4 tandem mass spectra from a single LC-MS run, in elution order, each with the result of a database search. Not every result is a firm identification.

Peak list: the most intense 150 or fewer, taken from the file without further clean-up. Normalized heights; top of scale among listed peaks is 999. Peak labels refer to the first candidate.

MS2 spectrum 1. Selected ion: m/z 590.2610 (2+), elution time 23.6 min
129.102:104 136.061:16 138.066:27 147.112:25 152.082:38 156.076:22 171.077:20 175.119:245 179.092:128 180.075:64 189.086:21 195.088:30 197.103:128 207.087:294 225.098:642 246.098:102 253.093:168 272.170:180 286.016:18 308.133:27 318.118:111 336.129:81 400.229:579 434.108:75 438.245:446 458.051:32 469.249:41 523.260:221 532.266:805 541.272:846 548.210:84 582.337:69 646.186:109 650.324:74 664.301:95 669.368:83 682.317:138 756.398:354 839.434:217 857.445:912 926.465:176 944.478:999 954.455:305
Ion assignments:
171.077	internal ST-18
175.119	y1
189.086	internal ST
197.103	a2
207.087	b2-18
225.098	b2
308.133	b3-18
400.229	y3
469.249	y4-98
541.272	prec-98^2
582.337	y5-98
669.368	y6-98
682.317	b7-98
756.398	y7-98
857.445	y8-98
944.478	y9-98
Candidates, best first:
#1 HSTSSLS(+79.97)PQR, probability 98%
Mods: phosphorylation on S7 | Source protein: Histone-lysine N-methyltransferase 2A (KMT2A, Q03164) | Position in protein: 2195-2204 | Observed mass: 1178.507 Da | Stretches of unproven order: H1-S2, T3-S7, P8-Q9

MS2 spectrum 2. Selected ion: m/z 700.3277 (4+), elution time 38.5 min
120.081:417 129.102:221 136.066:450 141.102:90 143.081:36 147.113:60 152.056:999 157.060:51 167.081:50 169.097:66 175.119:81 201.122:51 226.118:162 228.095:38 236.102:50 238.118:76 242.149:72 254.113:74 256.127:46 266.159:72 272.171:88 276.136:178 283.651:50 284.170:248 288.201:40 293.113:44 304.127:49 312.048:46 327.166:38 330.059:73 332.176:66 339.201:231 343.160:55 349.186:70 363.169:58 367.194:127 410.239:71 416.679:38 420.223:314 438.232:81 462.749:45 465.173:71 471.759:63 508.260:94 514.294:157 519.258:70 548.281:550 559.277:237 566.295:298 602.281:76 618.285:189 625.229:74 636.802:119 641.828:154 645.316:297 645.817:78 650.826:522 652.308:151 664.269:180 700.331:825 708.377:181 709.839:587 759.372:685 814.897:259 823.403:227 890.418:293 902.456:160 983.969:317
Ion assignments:
120.081	Imm-F
129.102	y1-18
141.102	internal PA-28
147.113	y1
157.060	b2-98
169.097	internal PA
201.122	internal SI
226.118	internal QP
238.118	internal PAS-18
254.113	b3-98
256.127	internal PAS
266.159	y2-18
276.136	internal FQ
284.170	y2
343.160	internal PASS
367.194	b4-98
410.239	internal PIAQ
438.232	b5-98
465.173	b4
508.260	y4
559.277	y10^2
566.295	b6-98
618.285	internal PASSFQ
636.802	y12-17^2
645.316	y12^2
645.817	y12^2 M+1
664.269	b6
708.377	y6
709.839	y13^2
759.372	y14^2
814.897	y15-17^2
823.403	y15^2
902.456	y8
983.969	y18^2
Candidates, best first:
#1 SS(+79.97)PIAQPASSFQVETASQGHSISHHK, probability 80%
#2 S(+79.97)SPIAQPASSFQVETASQGHSISHHK, probability 15%
These differ only in where the modification sits.
Source protein: 5'-3' exoribonuclease 1 (XRN1, Q8IZH2) | Position in protein: 1656-1681 | Observed mass: 2797.282 Da

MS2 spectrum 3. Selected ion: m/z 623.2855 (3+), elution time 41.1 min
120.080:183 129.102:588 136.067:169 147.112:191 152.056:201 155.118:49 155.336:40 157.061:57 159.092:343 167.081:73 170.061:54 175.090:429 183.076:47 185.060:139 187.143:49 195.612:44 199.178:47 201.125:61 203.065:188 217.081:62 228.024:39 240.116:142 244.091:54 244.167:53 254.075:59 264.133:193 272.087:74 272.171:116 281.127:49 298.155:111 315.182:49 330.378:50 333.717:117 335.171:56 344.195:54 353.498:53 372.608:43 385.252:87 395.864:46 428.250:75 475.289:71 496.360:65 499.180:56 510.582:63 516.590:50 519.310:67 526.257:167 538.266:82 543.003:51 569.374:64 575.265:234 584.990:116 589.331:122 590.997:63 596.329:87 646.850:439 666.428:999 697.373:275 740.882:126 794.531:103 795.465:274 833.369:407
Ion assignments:
203.065	b2
272.087	b3-18
272.171	y2
333.717	y6^2
385.252	y3
519.310	y9^2
569.374	y5
589.331	y11-98^2
646.850	y12-98^2
666.428	y6
697.373	y13-98^2
740.882	y14-98^2
794.531	y7
Candidates, best first:
#1 DSSSTDS(+79.97)ANEKPALIPR, probability 98%
Mods: phosphorylation on S7 | Source protein: SPATS2-like protein (SPATS2L, Q9NUQ6) | Position in protein: 114-130 | Observed mass: 1866.835 Da | Stretches of unproven order: D1-S2, S3-A8, N9-E10, A13-L14, P16-R17

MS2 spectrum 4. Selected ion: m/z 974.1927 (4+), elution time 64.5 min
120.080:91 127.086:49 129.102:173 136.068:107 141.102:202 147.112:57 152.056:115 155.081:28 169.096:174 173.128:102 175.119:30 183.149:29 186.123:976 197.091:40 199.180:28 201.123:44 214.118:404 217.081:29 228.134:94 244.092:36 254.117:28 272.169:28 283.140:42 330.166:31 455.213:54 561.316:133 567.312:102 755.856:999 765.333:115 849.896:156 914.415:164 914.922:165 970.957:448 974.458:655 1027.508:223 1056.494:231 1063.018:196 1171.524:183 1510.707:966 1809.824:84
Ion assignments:
129.102	y1-18
147.112	y1
173.128	internal LS-28
186.123	a2
197.091	b2-17
201.123	internal LS
214.118	b2
217.081	internal SE
228.134	internal VQ
244.092	internal EN
283.140	b3-98
330.166	internal IES
455.213	internal PELD
567.312	y5
755.856	y13^2
849.896	y15^2
914.415	y16^2
914.922	y16^2 M+1
970.957	y17^2
1027.508	y18^2
1056.494	y9
1063.018	y19^2
1171.524	y10
1510.707	y13
1809.824	y16-18
Candidates, best first:
#1 NVS(+79.97)TGSAENEEKSEVQAIIESTPELDMDKDLSGYK, probability 40%
#2 NVSTGS(+79.97)AENEEKSEVQAIIESTPELDMDKDLSGYK, probability 20%
#3 NVSTGSAENEEKS(+79.97)EVQAIIESTPELDMDKDLSGYK, probability 20%
#4 NVST(+79.97)GSAENEEKSEVQAIIESTPELDMDKDLSGYK, probability 5%
These differ only in where the modification sits.
Source protein: C-Jun-amino-terminal kinase-interacting protein 4 (SPAG9, O60271) | Position in protein: 327-361 | Observed mass: 3892.742 Da

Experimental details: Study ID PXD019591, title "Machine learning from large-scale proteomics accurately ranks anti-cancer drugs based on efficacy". Sample: Homo sapiens. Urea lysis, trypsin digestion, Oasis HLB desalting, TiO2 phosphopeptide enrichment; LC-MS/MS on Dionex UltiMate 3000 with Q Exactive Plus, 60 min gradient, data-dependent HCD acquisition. Conditions of this sample: material: cancer cell line. Protease for the digest: trypsin. Spectra from Q Exactive Plus.